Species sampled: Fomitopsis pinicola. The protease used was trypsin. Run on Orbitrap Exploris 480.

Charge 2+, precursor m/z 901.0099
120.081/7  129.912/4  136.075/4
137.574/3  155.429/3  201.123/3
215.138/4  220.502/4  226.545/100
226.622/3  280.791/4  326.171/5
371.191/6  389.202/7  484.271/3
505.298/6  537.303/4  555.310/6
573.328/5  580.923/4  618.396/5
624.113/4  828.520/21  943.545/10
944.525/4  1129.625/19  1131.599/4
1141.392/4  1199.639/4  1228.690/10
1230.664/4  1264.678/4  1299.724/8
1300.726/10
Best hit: STVTLAVWDPILASSIK (confidence 0.90)
Modifications: none; Elemental formula: C83H137N19O25; Monoisotopic mass: 1800.0033 Da
Explained peaks:
- int. DPI, 326.171
- b4-H2O, 371.191
- b4, 389.202
- b5-H2O, 484.271
- y5, 505.298
- b6-H2O, 555.310
- b6, 573.328
- y8, 828.520
- y9, 943.545
- y10, 1129.625
- y11, 1228.690
- y12, 1299.724
- y12+i, 1300.726